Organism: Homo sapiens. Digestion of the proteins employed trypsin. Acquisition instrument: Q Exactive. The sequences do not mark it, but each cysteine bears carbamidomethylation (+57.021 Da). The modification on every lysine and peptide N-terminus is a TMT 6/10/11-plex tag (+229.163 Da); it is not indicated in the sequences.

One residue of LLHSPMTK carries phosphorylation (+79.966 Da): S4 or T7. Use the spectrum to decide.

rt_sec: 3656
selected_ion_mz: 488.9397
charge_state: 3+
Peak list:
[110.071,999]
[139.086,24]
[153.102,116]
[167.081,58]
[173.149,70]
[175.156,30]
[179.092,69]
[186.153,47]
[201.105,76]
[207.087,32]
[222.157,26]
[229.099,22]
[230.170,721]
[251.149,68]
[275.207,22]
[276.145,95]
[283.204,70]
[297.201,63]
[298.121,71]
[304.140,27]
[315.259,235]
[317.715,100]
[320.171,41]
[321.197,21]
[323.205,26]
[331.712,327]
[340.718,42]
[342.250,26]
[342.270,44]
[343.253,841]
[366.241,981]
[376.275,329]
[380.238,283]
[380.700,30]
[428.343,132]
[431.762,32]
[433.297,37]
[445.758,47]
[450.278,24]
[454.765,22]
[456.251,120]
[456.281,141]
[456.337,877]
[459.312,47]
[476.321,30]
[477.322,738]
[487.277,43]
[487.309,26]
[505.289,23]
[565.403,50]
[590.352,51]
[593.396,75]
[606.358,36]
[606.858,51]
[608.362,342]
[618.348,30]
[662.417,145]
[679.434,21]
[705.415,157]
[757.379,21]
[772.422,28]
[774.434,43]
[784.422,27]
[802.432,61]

The site turns out to be S4: LLHS[Phospho]PMTK. S4 fits y2 at 477.322, y3 at 608.362 and y4 at 705.415; the alternative, T7, fails to.

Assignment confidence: 99%
Fragment annotation: y1 376.275 | y2 477.322 | y3 608.362 | y4 705.415 | b1 343.253 | b2 456.337 | b3 593.396 | b3++ 297.201 | b4++ 380.700 | y2-H2O 459.312 | y3-H2O 590.352 | y5-H3PO4 774.434 | y6-H3PO4++ 456.251 | b4-H3PO4 662.417 | b4-H3PO4++ 331.712 | b5-H3PO4++ 380.238 | b6-H3PO4++ 445.758 | a1 315.259 | a2 428.343 | a3 565.403 | prec-H3PO4+++ 456.281 | internal-PM-CO 201.105 | internal-PM 229.099 | internal-LH 251.149 | imm. H 110.071 | tag ion 230.170